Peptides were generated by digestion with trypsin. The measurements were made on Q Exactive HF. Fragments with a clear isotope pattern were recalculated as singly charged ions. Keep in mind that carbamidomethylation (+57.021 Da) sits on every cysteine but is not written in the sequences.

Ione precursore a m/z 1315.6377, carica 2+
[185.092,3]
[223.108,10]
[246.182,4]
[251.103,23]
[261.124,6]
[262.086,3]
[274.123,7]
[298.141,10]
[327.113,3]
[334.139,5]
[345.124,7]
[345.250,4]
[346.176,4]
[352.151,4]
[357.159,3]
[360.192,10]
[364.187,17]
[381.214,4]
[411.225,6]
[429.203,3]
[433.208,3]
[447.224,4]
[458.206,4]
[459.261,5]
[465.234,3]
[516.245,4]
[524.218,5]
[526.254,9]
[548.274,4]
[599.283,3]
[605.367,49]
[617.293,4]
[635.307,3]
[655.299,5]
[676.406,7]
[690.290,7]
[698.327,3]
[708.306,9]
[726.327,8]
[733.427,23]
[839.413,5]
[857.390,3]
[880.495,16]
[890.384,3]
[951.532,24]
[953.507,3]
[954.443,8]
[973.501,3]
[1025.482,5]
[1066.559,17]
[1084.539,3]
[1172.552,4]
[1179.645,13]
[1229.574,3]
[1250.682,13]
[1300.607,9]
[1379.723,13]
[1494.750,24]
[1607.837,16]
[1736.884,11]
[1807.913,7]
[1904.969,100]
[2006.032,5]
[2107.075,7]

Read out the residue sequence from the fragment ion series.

Given a precursor m/z of 1315.6377 and a charge of 2+, the neutral mass equals 2629.261 Da.

y ions, from the C-terminus, starting at water plus a proton (19.018):
y2 246.182: +227.164 = a gap, perhaps K + V
y3 345.250: +99.068 = V
y5 605.367: +260.117 = a gap, perhaps L/I + M(+15.99), or P + Y
y6 676.406: +71.039 = A
y7 733.427: +57.021 = G
y8 880.495: +147.068 = F
y9 951.532: +71.037 = A
y10 1066.559: +115.027 = D
y11 1179.645: +113.086 = L/I
y12 1250.682: +71.037 = A
y13 1379.723: +129.041 = E
y14 1494.750: +115.027 = D
y15 1607.837: +113.087 = L/I
y16 1736.884: +129.047 = E
y17 1807.913: +71.029 = A
y18 1904.969: +97.056 = P
y19 2006.032: +101.063 = T
y20 2107.075: +101.043 = T
Delta (MH+ - last y): 523.19 = a gap that this step does not resolve

The b series is read from the N-terminus and starts from a proton (1.007):
b2 251.103: +250.096 = a gap, perhaps S + Y
b3 364.187: +113.084 = L/I
b4 524.218: +160.031 = C(+57.02)

These steps get as far as (250.096 Da)LCTTPAELDEALDAFGA(260.117 Da)V(227.164 Da), leaving the gaps open. Mass does not tell L from I, so L stands for either.

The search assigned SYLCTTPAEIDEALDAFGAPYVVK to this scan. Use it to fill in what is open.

250.096: SY, 250.095 by calculation
260.117: PY, 260.116 by calculation
227.164: VK, 227.163 by calculation
Whole peptide: calculated 2629.262 Da, measured 2629.261.

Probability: 99%
Fragment assignments:
246.18,y(2)
345.25,y(3)
605.37,y(5)
676.41,y(6)
733.43,y(7)
880.50,y(8)
951.53,y(9)
1066.56,y(10)
1179.65,y(11)
1250.68,y(12)
1379.72,y(13)
1494.75,y(14)
1607.84,y(15)
1736.88,y(16)
1807.91,y(17)
1904.97,y(18)
2006.03,y(19)
2107.08,y(20)
251.10,b(2)
364.19,b(3)
524.22,b(4)
346.18,b(3)-H2O
708.31,b(6)-H2O
223.11,a(2)
261.12,internal PY
262.09,internal CT
274.12,internal LC
298.14,internal PAE
334.14,internal DAF
360.19,internal PYV
411.23,internal PAEI
447.22,internal LDAF
459.26,internal PYVV
526.25,internal PAEID
655.30,internal PAEIDE